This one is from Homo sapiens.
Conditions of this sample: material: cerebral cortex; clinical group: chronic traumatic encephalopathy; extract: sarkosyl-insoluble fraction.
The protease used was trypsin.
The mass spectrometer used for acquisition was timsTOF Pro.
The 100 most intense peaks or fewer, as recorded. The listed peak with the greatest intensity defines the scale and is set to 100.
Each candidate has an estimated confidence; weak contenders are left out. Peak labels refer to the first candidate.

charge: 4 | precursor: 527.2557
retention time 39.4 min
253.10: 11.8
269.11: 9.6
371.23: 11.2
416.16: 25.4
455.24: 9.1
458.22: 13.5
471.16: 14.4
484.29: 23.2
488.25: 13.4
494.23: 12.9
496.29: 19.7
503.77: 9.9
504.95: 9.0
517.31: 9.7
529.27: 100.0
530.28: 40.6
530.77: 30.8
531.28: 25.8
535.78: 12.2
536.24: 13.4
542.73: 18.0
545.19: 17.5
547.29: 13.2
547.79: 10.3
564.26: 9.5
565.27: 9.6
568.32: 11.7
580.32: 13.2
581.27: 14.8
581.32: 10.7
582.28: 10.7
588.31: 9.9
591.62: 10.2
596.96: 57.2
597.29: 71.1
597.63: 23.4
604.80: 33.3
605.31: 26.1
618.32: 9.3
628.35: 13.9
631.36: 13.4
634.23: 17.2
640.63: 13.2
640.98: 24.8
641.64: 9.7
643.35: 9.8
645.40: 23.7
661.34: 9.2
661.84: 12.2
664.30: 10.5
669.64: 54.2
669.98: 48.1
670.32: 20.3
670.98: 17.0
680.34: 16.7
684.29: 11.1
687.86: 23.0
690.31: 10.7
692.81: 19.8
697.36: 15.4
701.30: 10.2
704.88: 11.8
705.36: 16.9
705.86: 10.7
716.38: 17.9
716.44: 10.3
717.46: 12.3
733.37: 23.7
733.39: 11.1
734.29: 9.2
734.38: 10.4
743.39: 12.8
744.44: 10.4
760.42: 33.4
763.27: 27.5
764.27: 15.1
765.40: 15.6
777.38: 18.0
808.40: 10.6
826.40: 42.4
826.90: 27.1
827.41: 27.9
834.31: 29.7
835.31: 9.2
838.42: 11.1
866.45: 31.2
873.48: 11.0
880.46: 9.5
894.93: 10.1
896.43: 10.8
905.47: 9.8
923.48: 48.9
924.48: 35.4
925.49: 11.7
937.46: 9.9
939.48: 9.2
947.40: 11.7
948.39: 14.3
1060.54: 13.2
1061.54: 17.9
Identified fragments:
  371.23 y3-NH3
  416.16 internal HDY
  471.16 internal SMHD
  530.77 y8^2
  536.24 internal YDKE
  545.19 internal HDYE
  596.96 y14^3
  597.29 y14^3 M+1
  597.63 y14^3 M+2
  640.63 y15^3
  645.40 y5
  669.64 y16^3
  669.98 y16^3 M+1
  670.32 y16^3 M+2
  743.39 y6-NH3
  760.42 y6
  826.40 y13^2
  826.90 y13^2 M+1
  827.41 y13^2 M+2
  894.93 y14^2
  905.47 y7-H2O
  923.48 y7
  924.48 y7 M+1
  925.49 y7 M+2
  1060.54 y8
Top candidate: VSMHDYEALHYDKEQLK - 99%
Elemental formula: C93H140N24O30S
Theoretical neutral mass: 2104.9888 Da
Precursor mass error: +2.3 ppm
Explained intensity: 37%
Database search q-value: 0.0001
Order taken from the database: D5-L9, K13-K17